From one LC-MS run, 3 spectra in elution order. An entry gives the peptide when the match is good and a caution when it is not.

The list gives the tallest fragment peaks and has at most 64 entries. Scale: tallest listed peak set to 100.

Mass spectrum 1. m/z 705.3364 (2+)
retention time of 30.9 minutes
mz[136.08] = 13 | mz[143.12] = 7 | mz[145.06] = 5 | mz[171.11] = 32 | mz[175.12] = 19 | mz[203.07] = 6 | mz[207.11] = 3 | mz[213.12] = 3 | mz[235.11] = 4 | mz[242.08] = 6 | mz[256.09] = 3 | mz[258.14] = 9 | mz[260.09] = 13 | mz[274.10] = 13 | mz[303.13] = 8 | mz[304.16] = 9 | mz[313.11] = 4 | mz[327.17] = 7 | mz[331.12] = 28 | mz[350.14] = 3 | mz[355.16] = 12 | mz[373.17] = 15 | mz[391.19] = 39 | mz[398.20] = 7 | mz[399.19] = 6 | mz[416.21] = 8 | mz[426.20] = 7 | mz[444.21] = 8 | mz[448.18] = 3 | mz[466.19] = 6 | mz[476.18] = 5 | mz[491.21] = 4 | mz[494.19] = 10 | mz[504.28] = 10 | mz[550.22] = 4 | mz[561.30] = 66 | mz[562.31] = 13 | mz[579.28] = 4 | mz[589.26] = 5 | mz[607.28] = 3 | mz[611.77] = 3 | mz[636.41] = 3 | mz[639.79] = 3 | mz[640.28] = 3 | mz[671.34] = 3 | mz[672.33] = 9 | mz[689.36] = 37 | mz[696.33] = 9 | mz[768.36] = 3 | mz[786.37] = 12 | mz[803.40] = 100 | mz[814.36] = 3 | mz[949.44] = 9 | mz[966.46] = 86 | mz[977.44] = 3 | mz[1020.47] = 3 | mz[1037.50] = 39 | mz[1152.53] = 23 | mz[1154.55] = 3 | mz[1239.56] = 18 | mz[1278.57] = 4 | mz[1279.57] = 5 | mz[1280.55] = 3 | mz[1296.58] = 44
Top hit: LGSS(+27.99)AEFRDSQGK
Confidence: doubtful
Measured neutral mass: 1408.658 Da
Peak identities: {"y8": 966.46, "y9": 1037.50, "y10": 1152.53, "y11": 1239.56, "y12": 1296.58, "b2": 171.11, "b3": 258.14, "b4": 373.17, "b5": 444.21, "y8-NH3": 949.44, "y9-NH3": 1020.47, "y11-NH3++": 611.77, "y12-H2O": 1278.57, "y12-H2O++": 639.79, "y12-NH3++": 640.28, "b4-H2O": 355.16, "b5-H2O": 426.20, "a2": 143.12, "a5": 416.21, "parent-H2O++": 696.33, "internal GS": 145.06, "internal SS(+27.99)": 203.07, "internal GSS(+27.99)-H2O": 242.08, "internal SS(+27.99)A-H2O": 256.09, "internal GSS(+27.99)": 260.09, "internal SS(+27.99)A": 274.10, "internal DSQ-H2O": 313.11, "internal DSQ": 331.12, "y12-H2O iso1": 1279.57}

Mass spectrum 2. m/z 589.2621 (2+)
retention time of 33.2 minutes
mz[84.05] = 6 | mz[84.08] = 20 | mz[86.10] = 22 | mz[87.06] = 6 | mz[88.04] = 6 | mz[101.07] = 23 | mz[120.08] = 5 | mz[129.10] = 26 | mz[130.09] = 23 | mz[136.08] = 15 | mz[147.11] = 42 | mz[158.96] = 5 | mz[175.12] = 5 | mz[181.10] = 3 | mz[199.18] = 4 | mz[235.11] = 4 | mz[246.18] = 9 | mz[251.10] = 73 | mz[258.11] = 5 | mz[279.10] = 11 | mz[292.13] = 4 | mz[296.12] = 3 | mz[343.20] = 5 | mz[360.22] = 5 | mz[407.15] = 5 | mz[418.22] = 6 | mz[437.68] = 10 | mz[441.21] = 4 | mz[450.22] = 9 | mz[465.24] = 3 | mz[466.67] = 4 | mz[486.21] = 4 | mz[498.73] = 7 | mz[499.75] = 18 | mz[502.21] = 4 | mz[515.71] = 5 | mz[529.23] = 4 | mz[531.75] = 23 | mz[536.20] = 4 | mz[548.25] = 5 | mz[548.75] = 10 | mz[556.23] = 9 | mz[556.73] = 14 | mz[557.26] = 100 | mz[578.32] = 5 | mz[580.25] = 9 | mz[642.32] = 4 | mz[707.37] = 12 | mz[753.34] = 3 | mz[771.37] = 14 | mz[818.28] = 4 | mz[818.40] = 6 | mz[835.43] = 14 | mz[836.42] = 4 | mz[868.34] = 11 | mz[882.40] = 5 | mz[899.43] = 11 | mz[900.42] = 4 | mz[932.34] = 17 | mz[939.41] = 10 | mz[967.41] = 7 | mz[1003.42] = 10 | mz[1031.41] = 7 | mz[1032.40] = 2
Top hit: not identified
Measured neutral mass: 1176.510 Da

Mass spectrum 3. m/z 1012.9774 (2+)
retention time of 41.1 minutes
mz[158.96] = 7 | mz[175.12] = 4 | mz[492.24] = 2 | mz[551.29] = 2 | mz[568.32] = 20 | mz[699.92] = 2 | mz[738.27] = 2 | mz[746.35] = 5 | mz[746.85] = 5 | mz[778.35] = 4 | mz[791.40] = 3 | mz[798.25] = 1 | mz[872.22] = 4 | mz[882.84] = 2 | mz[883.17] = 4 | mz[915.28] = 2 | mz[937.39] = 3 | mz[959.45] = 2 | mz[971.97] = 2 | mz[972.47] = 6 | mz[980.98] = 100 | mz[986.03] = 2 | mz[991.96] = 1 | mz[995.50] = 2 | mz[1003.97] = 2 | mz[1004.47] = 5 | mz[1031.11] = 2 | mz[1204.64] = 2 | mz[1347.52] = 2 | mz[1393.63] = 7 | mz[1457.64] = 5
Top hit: LLQDNNVM(+15.99)FNTEPPAGAR, carrying a sodium ion in place of a proton (+21.982 Da) at an undetermined site
Confidence: tentative
Measured neutral mass: 2023.940 Da
Peak identities: {"y1": 175.12, "y6": 568.32, "b4": 492.24, "b12": 1457.64, "y6-NH3": 551.29, "b12-CH4SO": 1393.63, "parent-CH4SO++": 980.98, "parent-H2O++": 1003.97, "parent-NH3++": 1004.47}

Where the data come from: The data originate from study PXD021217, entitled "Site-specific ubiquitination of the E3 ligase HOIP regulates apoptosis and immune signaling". In terms of species, the sample is from Homo sapiens. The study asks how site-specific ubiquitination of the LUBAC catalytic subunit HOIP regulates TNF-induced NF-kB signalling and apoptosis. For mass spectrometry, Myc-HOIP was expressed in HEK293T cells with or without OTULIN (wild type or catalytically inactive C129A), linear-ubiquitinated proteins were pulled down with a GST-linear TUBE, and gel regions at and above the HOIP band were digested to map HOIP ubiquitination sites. Recorded for this sample: strain: HEK293T; material: cells; extract: GST-linear TUBE pulldown, in-gel tryptic digest. Proteins were digested with trypsin. Acquisition details: instrument Q Exactive, fragmentation HCD.